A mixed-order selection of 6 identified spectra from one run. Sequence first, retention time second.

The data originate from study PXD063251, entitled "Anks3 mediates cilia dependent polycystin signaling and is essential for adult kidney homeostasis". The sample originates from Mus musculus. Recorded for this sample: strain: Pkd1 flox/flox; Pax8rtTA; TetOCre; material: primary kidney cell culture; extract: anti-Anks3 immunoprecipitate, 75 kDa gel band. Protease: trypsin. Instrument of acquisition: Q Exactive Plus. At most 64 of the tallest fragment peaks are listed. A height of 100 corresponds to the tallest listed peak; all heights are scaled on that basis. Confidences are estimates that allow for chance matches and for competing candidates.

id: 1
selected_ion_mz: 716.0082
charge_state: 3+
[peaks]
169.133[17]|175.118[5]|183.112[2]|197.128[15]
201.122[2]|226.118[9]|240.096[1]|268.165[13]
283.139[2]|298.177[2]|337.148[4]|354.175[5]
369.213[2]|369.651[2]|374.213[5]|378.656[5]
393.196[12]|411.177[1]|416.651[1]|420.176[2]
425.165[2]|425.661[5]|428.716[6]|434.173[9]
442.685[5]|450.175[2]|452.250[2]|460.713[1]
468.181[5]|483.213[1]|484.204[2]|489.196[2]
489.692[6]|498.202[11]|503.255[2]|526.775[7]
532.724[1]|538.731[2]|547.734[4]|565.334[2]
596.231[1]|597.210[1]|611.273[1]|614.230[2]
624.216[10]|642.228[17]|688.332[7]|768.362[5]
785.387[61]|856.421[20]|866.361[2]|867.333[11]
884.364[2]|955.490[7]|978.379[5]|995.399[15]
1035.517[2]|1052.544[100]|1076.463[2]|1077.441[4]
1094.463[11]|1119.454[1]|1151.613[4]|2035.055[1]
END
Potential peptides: {"ESHNC[+71.0371]PQQVPVAPGQEAQR": "highly likely, 90%"}
Annotation: y10 1052.544 | y7 785.387 | y8 856.421 | int. VP-CO 169.133 | b5 642.228 | int. VP 197.128 | b8 995.399 | int. PVA 268.165 | y7²⁺ 393.196 | b9 1094.463 | b7 867.333 | b8²⁺ 498.202 | b5-H2O 624.216 | b7²⁺ 434.173 | int. PQ 226.118 | y6 688.332 | y10²⁺ 526.775 | y9 955.490 | b8-NH3²⁺ 489.692 | y8²⁺ 428.716 | y7-NH3 768.362 | int. PQQ 354.175 | y3 374.213 | y1 175.118 | b7-NH3²⁺ 425.661 | b4 468.181 | b9-NH3 1077.441 | y11 1151.613 | b9²⁺ 547.734 | b7-H2O²⁺ 425.165 | b8-H2O²⁺ 489.196 | a5 614.230 | b4-H2O 450.175 | b9-H2O²⁺ 538.731 | y10-NH3 1035.517 | y4 503.255 | int. PGQ 283.139 | int. PGQEAQ 611.273
Eluted at 45.9 min

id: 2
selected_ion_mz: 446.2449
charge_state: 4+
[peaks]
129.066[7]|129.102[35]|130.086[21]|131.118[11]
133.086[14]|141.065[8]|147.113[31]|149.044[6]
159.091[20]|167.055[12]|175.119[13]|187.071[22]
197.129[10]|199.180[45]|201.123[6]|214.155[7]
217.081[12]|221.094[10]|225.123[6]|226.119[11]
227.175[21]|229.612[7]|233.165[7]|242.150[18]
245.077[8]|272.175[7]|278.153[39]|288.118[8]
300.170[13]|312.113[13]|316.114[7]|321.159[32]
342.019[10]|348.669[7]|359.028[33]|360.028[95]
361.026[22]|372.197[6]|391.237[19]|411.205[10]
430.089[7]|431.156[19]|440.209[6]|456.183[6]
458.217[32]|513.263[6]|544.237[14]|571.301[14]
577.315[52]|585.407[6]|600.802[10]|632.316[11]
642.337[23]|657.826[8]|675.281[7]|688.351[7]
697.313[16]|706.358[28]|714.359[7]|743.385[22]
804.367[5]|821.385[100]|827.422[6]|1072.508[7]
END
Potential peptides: {"ILQINKDDVTALHC[+71.0371]K": "highly likely, 90%"}
Annotation: a2 199.180 | y1-H2O 129.102 | y3 458.217 | y2 321.159 | y1 147.113 | y5 642.337 | y6 743.385 | y1-NH3 130.086 | b2 227.175 | y4 571.301 | y10²⁺ 600.802 | y11²⁺ 657.826 | y3²⁺ 229.612 | y9 1072.508 | y6²⁺ 372.197 | y3-H2O 440.209
Eluted at 73.5 min

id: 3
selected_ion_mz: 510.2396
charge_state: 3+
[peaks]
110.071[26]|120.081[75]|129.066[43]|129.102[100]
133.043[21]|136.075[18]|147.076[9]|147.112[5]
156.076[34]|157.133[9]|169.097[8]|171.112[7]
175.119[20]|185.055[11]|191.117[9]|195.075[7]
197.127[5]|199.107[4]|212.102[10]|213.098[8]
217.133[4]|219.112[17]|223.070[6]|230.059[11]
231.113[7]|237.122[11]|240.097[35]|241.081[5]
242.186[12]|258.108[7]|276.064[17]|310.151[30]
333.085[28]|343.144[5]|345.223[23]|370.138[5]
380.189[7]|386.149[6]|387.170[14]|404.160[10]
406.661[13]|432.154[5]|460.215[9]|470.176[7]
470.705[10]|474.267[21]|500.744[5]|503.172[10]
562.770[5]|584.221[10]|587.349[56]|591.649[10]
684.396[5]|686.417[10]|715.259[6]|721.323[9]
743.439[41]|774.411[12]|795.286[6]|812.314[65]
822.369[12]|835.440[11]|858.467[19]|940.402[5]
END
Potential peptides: {"EQFALKPMNC[+57.0215]PGH": "almost certain, 99%"}
Annotation: imm. F 120.081 | y7 812.314 | b2-H2O 240.097 | y1 156.076 | y3 310.151 | imm. H 110.071 | imm. C(cam) 133.043 | b3-H2O 387.170 | y7²⁺ 406.661 | y8²⁺ 470.705 | int. PMNC[+57.0215] 503.172 | y5 584.221 | y2 213.098 | y4 470.176 | b2 258.108 | y6 715.259 | y7-NH3 795.286 | int. PMN 343.144 | y10²⁺ 562.770 | b2-NH3 241.081 | y8 940.402
Eluted at 68.7 min

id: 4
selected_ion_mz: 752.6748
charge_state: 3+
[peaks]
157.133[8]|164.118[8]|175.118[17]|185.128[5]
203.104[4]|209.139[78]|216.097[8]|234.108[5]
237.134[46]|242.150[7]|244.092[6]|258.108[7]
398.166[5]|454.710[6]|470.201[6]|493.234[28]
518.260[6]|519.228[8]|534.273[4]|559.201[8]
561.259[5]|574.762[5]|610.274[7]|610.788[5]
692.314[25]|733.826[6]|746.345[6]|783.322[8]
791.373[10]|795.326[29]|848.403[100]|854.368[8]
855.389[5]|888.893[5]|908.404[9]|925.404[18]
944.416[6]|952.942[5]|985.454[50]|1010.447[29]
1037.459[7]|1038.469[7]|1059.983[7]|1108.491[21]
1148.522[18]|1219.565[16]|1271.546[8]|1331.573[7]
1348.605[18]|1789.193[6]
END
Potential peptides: {"HVDQEDAIEAYHGVC[+71.0371]QTNR": "highly likely, 90%"}
Annotation: y7 848.403 | a2 209.139 | y8 985.454 | b2 237.134 | b7 795.326 | y17²⁺ 1010.447 | y8²⁺ 493.234 | y5 692.314 | b10 1108.491 | y11 1348.605 | y9 1148.522 | b16-NH3²⁺ 925.404 | y1 175.118 | y10 1219.565 | y6 791.373 | b8 908.404 | int. TN 216.097 | b11 1271.546 | b9²⁺ 519.228 | int. AI-CO 157.133 | b9 isotope 1038.469 | y10²⁺ 610.274 | y18²⁺ 1059.983 | y11-NH3 1331.573 | int. QE 258.108 | b9 1037.459 | y4 518.260 | y16-NH3²⁺ 944.416 | int. DQ 244.092 | b8²⁺ 454.710 | y16²⁺ 952.942 | int. AI 185.128 | b7²⁺ 398.166 | y9²⁺ 574.762 | y15²⁺ 888.893
Eluted at 60.6 min

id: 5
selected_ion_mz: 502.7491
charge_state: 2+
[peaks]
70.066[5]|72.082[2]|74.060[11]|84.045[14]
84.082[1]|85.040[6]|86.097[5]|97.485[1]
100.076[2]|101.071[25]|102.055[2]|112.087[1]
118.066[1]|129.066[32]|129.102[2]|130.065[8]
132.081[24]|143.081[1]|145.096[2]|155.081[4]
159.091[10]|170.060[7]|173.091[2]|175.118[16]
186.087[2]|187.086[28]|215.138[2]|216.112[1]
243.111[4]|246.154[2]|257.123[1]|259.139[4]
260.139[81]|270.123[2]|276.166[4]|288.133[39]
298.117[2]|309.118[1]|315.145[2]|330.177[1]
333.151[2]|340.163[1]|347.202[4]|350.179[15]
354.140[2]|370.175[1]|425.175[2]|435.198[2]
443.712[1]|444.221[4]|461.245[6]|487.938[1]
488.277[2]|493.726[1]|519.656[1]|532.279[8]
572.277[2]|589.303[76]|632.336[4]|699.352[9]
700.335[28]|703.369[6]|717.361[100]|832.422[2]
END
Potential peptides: {"TWQGANATR": "almost certain, 99%"}
Annotation: y7 717.361 | a2 260.139 | y6 589.303 | b2 288.133 | int. GA 129.066 | y7-NH3 700.335 | imm. Q 101.071 | y1 175.118 | y7-H2O²⁺ 350.179 | imm. Q-NH3 84.045 | a1 74.060 | imm. W 159.091 | y7-H2O 699.352 | y5 532.279 | y4 461.245 | int. AT-H2O 155.081 | y2-NH3 259.139 | y4-NH3 444.221 | y2 276.166 | y3 347.202 | int. WQ 315.145 | int. AT 173.091 | int. AT-CO 145.096 | int. QG 186.087 | b2-H2O 270.123 | y6-NH3 572.277 | y3-NH3 330.177 | imm. R-NH3 112.087 | int. QGA 257.123 | y8-NH3²⁺ 443.712
Eluted at 31.5 min

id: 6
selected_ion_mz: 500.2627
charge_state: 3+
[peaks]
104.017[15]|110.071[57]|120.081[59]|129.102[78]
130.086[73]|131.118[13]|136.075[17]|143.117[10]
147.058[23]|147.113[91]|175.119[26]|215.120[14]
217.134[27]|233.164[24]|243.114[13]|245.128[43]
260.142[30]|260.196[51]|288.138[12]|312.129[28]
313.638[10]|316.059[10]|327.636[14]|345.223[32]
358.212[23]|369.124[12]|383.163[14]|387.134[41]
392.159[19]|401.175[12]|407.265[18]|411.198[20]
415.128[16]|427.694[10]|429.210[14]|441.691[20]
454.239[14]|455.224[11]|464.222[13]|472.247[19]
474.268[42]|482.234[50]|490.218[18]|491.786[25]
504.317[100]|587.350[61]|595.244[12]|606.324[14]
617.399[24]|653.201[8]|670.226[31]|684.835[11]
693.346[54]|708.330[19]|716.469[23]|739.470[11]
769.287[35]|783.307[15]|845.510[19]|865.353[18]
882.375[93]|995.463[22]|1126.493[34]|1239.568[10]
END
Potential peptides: {"LC[+71.0371]NDHEVLPFIK": "highly likely, 90%"}
Annotation: y4 504.317 | b7 882.375 | y1 147.113 | y1-H2O 129.102 | y1-NH3 130.086 | imm. F 120.081 | imm. H 110.071 | y11²⁺ 693.346 | y2 260.196 | int. PF 245.128 | a2 260.142 | int. PF-CO 217.134 | y8²⁺ 491.786 | y5 617.399 | y6 716.469 | int. LPF 358.212 | b8 995.463 | b7²⁺ 441.691 | y7 845.510 | b6²⁺ 392.159 | y3 407.265 | b7-NH3 865.353 | b6 783.307 | y10²⁺ 606.324 | b5²⁺ 327.636 | b2 288.138 | y11-NH3²⁺ 684.835
Eluted at 101.8 min